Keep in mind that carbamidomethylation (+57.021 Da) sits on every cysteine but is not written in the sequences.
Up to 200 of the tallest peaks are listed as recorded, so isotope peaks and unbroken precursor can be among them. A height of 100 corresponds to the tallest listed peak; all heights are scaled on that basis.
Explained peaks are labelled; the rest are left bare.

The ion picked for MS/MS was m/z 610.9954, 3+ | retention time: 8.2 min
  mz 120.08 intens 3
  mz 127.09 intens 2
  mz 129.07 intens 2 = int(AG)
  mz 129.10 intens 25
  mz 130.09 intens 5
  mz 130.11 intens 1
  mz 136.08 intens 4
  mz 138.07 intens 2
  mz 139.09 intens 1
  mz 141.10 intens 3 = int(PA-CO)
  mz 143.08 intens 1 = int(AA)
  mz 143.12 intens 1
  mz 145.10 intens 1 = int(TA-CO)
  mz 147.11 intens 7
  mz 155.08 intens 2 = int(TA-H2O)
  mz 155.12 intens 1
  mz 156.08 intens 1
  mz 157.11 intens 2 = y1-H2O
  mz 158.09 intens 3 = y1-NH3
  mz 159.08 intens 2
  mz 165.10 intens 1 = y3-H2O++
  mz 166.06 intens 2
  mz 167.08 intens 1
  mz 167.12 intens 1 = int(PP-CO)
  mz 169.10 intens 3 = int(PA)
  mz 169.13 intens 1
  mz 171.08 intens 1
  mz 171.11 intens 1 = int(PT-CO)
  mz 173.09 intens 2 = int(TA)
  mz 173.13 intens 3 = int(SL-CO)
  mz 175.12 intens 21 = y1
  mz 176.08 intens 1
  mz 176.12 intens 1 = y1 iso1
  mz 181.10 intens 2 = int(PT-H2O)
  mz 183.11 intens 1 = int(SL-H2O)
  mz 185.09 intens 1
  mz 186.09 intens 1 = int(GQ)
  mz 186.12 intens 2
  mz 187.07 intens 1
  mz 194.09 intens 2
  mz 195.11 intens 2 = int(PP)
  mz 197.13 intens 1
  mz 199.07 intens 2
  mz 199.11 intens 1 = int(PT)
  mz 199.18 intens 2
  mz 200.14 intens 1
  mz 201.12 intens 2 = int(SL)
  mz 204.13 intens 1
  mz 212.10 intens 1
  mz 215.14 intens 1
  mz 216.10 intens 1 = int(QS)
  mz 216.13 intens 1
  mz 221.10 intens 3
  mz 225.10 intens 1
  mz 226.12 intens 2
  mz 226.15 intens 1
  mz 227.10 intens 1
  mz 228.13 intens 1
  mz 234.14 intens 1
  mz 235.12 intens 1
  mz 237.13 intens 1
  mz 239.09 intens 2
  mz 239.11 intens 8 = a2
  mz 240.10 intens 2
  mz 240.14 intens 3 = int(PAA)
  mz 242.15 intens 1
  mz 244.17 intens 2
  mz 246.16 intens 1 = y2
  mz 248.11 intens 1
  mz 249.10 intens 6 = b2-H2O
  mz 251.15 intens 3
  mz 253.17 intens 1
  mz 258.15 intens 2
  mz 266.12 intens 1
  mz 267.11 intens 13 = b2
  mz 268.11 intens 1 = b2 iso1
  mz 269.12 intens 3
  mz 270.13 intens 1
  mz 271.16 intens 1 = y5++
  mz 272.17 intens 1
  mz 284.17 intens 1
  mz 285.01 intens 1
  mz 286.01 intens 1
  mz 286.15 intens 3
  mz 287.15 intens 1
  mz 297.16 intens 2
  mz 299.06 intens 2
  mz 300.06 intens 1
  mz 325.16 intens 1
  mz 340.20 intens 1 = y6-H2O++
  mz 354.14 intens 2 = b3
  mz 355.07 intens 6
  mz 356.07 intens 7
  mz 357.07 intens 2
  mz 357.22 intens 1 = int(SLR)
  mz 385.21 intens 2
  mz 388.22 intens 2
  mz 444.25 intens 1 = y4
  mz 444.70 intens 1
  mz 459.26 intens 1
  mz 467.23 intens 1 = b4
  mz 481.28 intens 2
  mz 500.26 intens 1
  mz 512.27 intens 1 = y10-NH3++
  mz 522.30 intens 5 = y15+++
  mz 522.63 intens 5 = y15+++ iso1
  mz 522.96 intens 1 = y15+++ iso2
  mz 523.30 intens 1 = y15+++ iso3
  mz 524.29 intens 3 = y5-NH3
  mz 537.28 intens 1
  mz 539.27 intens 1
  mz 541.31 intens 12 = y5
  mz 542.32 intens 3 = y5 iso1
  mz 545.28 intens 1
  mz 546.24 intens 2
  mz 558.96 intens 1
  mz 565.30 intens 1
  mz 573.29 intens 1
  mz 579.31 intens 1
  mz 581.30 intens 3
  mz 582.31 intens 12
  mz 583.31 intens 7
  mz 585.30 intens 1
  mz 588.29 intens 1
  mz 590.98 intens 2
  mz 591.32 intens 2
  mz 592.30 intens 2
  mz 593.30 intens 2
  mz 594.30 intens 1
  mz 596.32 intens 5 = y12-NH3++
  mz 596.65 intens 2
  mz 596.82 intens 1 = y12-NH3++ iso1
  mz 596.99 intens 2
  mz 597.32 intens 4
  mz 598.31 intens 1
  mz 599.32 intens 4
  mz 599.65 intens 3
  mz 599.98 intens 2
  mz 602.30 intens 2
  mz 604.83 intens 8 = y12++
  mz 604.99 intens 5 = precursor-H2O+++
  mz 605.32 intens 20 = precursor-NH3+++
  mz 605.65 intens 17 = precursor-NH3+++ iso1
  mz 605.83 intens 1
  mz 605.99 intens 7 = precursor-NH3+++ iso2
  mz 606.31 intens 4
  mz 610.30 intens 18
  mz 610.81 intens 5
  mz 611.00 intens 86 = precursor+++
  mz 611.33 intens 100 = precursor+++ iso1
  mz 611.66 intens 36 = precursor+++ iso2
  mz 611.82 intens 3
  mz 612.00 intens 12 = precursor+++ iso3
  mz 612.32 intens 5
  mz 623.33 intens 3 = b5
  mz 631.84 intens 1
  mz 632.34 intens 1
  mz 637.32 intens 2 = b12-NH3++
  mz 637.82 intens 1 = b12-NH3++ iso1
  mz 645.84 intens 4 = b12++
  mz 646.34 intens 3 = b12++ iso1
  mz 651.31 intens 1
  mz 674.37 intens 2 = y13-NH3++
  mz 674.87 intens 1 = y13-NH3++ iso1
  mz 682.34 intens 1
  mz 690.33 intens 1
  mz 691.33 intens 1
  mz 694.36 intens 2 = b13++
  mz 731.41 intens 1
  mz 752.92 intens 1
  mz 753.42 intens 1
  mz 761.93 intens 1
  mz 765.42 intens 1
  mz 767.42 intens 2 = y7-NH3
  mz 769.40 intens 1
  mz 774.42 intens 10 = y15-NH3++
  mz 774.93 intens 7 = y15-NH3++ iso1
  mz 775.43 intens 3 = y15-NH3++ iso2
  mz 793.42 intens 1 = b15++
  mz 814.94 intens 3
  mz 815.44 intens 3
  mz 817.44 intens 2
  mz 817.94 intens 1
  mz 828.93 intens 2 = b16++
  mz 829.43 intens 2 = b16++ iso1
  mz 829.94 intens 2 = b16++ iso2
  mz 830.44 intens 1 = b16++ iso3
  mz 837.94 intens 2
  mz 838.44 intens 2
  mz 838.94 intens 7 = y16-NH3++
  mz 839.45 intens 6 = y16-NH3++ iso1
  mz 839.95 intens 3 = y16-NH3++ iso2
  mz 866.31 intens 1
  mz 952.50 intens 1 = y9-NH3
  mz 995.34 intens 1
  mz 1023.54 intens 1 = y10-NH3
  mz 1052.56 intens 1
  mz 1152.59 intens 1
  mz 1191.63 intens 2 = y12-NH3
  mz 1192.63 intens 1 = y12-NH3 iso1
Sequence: HESLRPAAGQSRPPTAR (strong)
Mods: none; Intensity explained: 63%; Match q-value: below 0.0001; Order not fixed by the main ion series: H1-E2, P6-R12, P14-T15

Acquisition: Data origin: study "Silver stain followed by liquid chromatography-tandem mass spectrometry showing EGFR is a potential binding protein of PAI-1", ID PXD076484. Source species: Homo sapiens. enzyme=trypsin. The peptide ions were fragmented by HCD; the mass spectrometer was Q Exactive Plus.